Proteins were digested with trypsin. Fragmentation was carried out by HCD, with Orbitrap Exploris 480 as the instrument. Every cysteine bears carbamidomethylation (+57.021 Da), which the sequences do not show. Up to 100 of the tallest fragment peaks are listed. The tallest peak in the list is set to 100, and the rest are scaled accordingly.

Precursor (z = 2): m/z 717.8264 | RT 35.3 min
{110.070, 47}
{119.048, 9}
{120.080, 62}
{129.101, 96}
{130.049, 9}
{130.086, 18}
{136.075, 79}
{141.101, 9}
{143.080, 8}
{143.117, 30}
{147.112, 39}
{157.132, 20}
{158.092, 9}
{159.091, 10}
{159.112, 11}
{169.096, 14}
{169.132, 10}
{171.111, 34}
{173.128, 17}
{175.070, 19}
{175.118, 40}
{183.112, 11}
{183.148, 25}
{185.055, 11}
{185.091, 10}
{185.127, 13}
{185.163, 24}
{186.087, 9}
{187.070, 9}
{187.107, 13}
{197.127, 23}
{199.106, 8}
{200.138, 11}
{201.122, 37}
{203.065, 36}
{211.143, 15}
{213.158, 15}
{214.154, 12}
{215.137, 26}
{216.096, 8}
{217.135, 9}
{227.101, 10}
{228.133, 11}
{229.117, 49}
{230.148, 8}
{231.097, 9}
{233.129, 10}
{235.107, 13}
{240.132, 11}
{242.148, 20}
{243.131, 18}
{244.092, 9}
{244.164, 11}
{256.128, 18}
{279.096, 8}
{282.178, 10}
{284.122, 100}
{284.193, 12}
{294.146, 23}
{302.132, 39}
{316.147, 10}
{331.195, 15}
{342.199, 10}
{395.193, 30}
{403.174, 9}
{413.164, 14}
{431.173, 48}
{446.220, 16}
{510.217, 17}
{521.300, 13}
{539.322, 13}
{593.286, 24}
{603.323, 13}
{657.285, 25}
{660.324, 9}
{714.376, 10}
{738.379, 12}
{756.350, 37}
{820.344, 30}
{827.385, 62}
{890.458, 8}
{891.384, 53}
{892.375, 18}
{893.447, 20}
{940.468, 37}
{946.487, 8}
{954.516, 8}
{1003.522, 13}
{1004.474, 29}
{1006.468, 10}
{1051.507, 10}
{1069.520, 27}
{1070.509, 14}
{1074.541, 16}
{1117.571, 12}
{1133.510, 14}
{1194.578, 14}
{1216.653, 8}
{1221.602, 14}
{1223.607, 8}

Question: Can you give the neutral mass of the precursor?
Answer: That works out to 1433.638 Da: (m/z − 1.00728) × 2.

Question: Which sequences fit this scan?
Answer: DSVEIAYFDTM[Oxidation]K, confident

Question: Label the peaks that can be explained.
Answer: {"147.112": "y1 +K", "294.146": "y2 +M[Oxidation]", "395.193": "y3 +T", "510.217": "y4 +D", "657.285": "y5 +F", "820.344": "y6 +Y", "891.384": "y7 +A", "1004.474": "y8 +I", "1133.510": "y9 +E", "203.065": "b2 +DS", "302.132": "b3 +V", "431.173": "b4 +E", "129.101": "y1-H2O", "130.086": "y1-NH3", "230.148": "y2-CH4SO", "331.195": "y3-CH4SO", "446.220": "y4-CH4SO", "593.286": "y5-CH4SO", "756.350": "y6-CH4SO", "827.385": "y7-CH4SO", "940.468": "y8-CH4SO", "185.055": "b2-H2O", "284.122": "b3-H2O", "413.164": "b4-H2O", "175.070": "a2", "316.147": "int SVE", "342.199": "int VEI", "120.080": "immonium F", "136.075": "immonium Y"}

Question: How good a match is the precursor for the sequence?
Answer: The deviation from the calculated m/z of 717.8265 is -0.1 ppm.